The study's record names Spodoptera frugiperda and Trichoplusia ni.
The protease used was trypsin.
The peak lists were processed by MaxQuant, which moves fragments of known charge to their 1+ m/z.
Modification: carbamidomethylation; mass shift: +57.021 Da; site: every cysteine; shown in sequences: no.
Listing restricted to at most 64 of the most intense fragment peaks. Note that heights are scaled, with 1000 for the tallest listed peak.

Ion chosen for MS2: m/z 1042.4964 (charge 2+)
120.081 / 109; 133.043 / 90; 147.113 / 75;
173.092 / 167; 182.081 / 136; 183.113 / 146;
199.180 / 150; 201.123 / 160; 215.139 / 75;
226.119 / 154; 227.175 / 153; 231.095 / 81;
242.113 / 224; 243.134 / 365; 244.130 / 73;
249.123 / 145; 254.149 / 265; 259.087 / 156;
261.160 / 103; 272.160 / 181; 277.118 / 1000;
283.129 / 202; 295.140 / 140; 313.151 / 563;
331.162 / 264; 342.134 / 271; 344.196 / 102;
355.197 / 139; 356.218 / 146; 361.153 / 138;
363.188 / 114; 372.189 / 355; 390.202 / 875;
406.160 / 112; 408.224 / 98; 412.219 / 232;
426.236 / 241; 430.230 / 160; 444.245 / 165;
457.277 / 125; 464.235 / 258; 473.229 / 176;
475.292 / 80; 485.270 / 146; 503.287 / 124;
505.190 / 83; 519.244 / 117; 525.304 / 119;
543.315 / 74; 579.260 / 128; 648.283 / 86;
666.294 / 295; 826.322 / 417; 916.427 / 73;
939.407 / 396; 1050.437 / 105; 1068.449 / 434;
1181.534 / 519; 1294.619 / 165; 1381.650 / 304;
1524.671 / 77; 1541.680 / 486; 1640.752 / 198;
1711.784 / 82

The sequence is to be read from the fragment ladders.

A precursor at m/z 1042.4964 with charge 2+ means a neutral mass of 2082.978 Da.

Start at 19.018 (water plus a proton) and follow the y series from the C-terminus:
y1 147.113: +128.095 = K
y3 363.188: +216.075 = a gap that fits D + T, or E + S (order open)
y4 464.235: +101.047 = T
y5 579.260: +115.025 = D
y6 666.294: +87.034 = S
y7 826.322: +160.028 = C(+57.02)
y8 939.407: +113.085 = L/I
y9 1068.449: +129.042 = E
y10 1181.534: +113.085 = L/I
y11 1294.619: +113.085 = L/I
y12 1381.650: +87.031 = S
y13 1541.680: +160.030 = C(+57.02)
y14 1640.752: +99.072 = V
y15 1711.784: +71.032 = A
Going from the last y ion to the whole peptide (MH+): 372.20 = a gap that this step does not resolve

Beginning at a proton (1.007), read the b ions from the N-terminus:
b2 201.123: +200.116 = a gap that fits L/I + S, or T + V (order open)
b3 272.160: +71.037 = A
b5 444.245: +172.085 = a gap that fits A + T (order open)
b6 543.315: +99.070 = V

b 272.160 plus y 1711.784 differs from the neutral mass plus two protons by 101.05 = T

These steps get as far as [gap 200.116]ATAVCSLLELCSDT[gap 216.075]K, leaving the gaps open. Each L may be isoleucine.

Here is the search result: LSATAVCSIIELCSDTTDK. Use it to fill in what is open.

- LS: calculated 200.116, observed 200.116
- TD: calculated 216.075, observed 216.075
Total: 2082.981 Da calculated, 2082.978 Da from the precursor.

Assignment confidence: 0.99
Assignments: 133.043 (imm. C(cam)), 147.113 (y1), 173.092 (int. AT), 183.113 (b2-H2O), 199.180 (int. II-CO), 201.123 (b2), 215.139 (int. IE-CO), 227.175 (int. II), 243.134 (int. IE), 244.130 (y2-H2O), 254.149 (b3-H2O), 272.160 (b3), 331.162 (int. SATA), 355.197 (b4-H2O), 356.218 (int. IIE), 361.153 (int. CSI), 363.188 (y3), 426.236 (b5-H2O), 444.245 (b5), 464.235 (y4), 525.304 (b6-H2O), 543.315 (b6), 579.260 (y5), 648.283 (y6-H2O), 666.294 (y6), 826.322 (y7), 939.407 (y8), 1050.437 (y9-H2O), 1068.449 (y9), 1181.534 (y10), 1294.619 (y11), 1381.650 (y12), 1541.680 (y13), 1640.752 (y14), 1711.784 (y15)